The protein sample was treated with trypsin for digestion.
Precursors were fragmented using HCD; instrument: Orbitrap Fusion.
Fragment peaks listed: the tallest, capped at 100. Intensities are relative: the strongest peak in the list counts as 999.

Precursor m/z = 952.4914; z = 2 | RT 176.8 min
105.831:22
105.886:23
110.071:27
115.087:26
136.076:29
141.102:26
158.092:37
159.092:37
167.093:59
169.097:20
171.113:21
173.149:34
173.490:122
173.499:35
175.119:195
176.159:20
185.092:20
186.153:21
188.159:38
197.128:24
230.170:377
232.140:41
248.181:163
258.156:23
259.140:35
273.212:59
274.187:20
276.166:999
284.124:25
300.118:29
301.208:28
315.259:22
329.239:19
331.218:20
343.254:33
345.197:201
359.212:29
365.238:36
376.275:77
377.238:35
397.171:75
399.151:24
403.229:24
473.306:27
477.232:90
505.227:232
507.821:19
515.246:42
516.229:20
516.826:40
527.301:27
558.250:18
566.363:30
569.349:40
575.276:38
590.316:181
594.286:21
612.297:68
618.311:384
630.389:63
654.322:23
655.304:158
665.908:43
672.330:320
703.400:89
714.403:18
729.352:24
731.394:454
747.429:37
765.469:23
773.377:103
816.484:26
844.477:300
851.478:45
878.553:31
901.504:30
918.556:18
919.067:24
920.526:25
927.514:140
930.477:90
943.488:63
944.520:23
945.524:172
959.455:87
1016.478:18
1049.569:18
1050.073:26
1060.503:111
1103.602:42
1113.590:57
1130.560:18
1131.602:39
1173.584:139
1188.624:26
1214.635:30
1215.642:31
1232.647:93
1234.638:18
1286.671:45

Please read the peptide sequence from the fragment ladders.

The precursor m/z of 952.4914 at charge 2+ translates to a neutral mass of 1902.968 Da.

For the y series, read from the C-terminus and start from water plus a proton (19.018):
y1 175.119: +156.101 = R
y2 276.166: +101.047 = T
y? 575.276: +299.110 = residues left unassigned
y? 672.330: +97.054 = P
y? 773.377: +101.047 = T
y? 959.455: +186.078 = W
y? 1060.503: +101.048 = T
y? 1173.584: +113.081 = L/I
y? 1286.671: +113.087 = L/I
Last y ion to whole peptide (MH+): 617.30 = residues left unassigned

Reading the b ions from the N-terminus, with a proton (1.007) as the start:
b1 345.197: +344.190 = D with the terminal +229.16
b2 505.227: +160.030 = C(+57.02)
b3 618.311: +113.084 = L/I
b4 731.394: +113.083 = L/I
b5 844.477: +113.083 = L/I
b6 945.524: +101.047 = T
b7 1131.602: +186.078 = W
b8 1232.647: +101.045 = T

Combined: [+229.1629]-DC[+57.0215]LLLTWTP[299.110 Da]TR. These steps give only the mass of each gap. L stands for leucine or isoleucine, which have the same mass.

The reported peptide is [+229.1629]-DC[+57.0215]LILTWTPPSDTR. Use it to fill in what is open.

299.110 Da is PSD, whose residues add up to 299.112.
Peptide mass: 1902.971 Da (calculated).

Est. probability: 99%
Ions assigned: 158.092 -> y1-NH3, 159.092 -> Imm-W, 175.119 -> y1, 185.092 -> int. PS, 230.170 -> cleaved tag, 258.156 -> y2-H2O, 259.140 -> y2-NH3, 276.166 -> y2, 300.118 -> int. PSD, 345.197 -> b1, 397.171 -> int. PPSD, 477.232 -> a2, 505.227 -> b2, 558.250 -> y5-NH3, 575.276 -> y5, 590.316 -> a3, 618.311 -> b3, 654.322 -> y6-H2O, 655.304 -> y6-NH3, 672.330 -> y6, 703.400 -> a4, 731.394 -> b4, 773.377 -> y7, 816.484 -> a5, 844.477 -> b5, 927.514 -> b6-H2O, 943.488 -> parent-H2O++, 945.524 -> b6, 959.455 -> y8, 1060.503 -> y9, 1103.602 -> a7, 1113.590 -> b7-H2O, 1131.602 -> b7, 1173.584 -> y10, 1214.635 -> b8-H2O, 1215.642 -> b8-H2O isotope, 1232.647 -> b8, 1286.671 -> y11